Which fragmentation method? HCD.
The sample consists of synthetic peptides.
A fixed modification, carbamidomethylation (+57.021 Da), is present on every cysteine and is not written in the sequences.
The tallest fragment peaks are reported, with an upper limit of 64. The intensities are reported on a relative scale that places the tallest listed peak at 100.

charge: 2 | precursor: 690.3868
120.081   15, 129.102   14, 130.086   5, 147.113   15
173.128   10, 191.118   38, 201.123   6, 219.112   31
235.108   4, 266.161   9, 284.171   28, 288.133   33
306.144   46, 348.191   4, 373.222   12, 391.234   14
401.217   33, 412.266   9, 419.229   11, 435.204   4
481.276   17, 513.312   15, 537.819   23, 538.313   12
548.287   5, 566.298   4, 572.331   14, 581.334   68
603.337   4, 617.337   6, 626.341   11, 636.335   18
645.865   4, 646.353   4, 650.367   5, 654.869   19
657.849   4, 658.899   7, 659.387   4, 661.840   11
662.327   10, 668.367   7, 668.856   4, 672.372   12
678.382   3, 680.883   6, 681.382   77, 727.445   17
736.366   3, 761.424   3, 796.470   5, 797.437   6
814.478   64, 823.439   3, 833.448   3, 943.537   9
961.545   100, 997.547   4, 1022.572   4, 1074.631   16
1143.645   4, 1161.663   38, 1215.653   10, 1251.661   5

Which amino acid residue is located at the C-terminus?
That is lysine (K).

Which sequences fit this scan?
{"AFSIFSTLTKHK": "99%"}

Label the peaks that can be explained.
Imm-F 120.08, y1-H2O 129.10, y1-NH3 130.09, y1 147.11, SI-CO internal 173.13, a2 191.12, SI internal 201.12, b2 219.11, FS internal 235.11, y2-H2O 266.16, y2 284.17, b3-H2O 288.13, b3 306.14, FSI internal 348.19, a4 391.23, b4-H2O 401.22, y3 412.27, b4 419.23, y8²⁺ 481.28, y4 513.31, y9²⁺ 537.82, b5-H2O 548.29, b5 566.30, y10-H2O²⁺ 572.33, y10²⁺ 581.33, b11²⁺ 617.34, y11-H2O²⁺ 645.87, y11-NH3²⁺ 646.35, y11²⁺ 654.87, prec-H2O²⁺ 681.38, y6 727.45, b7-H2O 736.37, y7-H2O 796.47, y7 814.48, y8-H2O 943.54, y8 961.55, y9 1074.63, y10-H2O 1143.65, y10 1161.66, b11-H2O 1215.65

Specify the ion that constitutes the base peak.
The peak at m/z 961.545 is assigned to y8, which represents the last 8 residues (FSTLTKHK), charge 1+.

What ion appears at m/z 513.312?
It is y4 at m/z 513.312: the last 4 residues (TKHK), charge 1+.

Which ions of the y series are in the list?
y1, y2, y3, y4, y6, y7, y8, y9, y10 and y11.

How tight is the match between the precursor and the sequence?
That is an error of -1.3 ppm, since the calculated m/z is 690.3877.